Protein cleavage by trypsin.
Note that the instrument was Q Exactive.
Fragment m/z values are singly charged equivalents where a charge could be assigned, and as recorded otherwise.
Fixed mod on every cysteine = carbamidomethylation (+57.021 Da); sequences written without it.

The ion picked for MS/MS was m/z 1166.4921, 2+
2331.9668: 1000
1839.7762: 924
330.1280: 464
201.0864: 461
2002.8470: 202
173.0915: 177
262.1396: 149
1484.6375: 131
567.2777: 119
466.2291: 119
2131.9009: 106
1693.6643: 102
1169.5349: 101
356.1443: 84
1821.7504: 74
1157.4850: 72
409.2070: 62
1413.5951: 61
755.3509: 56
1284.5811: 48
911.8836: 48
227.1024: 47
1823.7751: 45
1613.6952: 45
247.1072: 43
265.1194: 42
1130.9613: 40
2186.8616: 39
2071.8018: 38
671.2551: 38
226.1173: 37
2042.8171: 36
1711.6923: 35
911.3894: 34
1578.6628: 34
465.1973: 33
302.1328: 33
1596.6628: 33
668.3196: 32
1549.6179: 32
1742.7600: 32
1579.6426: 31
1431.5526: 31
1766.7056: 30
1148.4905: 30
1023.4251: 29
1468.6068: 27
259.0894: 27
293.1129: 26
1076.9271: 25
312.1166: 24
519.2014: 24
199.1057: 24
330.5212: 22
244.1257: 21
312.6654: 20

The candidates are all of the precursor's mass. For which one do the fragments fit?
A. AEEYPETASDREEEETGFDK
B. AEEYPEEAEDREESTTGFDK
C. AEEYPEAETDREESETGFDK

(B)

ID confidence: 0.99
Fragment ions: prec (2331.9668), y_16 (1839.7762), b_3 (330.1280), b_2 (201.0864), y_17 (2002.8470), a_2 (173.0915), y_2 (262.1396), y_13 (1484.6375), y_5 (567.2777), y_4 (466.2291), y_18 (2131.9009), y_10 (1169.5349), int PEE (356.1443), y_16-H2O (1821.7504), prec-H2O²⁺ (1157.4850), y_3 (409.2070), y_12 (1413.5951), y_7 (755.3509), y_11 (1284.5811), y_16-NH3²⁺ (911.8836), int PE (227.1024), y_14 (1613.6952), int EY-CO (265.1194), y_19²⁺ (1130.9613), y_16-H2O²⁺ (911.3894), a_3 (302.1328), y_14-NH3 (1596.6628), y_6 (668.3196), y_15 (1742.7600), b_12-NH3 (1431.5526), int EE (259.0894), int EY (293.1129), b_3-H2O (312.1166), int PE-CO (199.1057), y_2-H2O (244.1257)